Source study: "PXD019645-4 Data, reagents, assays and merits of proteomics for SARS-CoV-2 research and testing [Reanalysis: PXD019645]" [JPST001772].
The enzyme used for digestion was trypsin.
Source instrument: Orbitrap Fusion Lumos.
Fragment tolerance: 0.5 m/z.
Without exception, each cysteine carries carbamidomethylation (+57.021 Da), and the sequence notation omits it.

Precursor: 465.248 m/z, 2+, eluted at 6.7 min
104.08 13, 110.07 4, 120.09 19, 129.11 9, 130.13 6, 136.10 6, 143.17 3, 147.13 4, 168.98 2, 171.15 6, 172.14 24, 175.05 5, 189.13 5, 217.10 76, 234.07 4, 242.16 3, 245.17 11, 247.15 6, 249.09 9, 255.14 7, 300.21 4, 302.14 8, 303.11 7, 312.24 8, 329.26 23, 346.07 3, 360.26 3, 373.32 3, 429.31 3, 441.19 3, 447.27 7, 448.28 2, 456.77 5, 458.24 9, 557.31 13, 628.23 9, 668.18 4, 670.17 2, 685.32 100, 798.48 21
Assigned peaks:
ion	m/z
y1	175.05
y3	329.26
y4	458.24
y5	557.31
y6	628.23
y7	685.32
y8	798.48
b2	245.17
b3	302.14
b4	373.32
y2-17	255.14
y3-17	312.24
y4-17	441.19
a2	217.10
Top candidate: MLGAVEGPR, 0.99
Modified residues: none
Molecular formula: C39H68N12O12S
Monoisotopic mass: 928.4800 Da
Bonds covered: 7 of 8
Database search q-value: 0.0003
Precursor neutral mass: 928.481 Da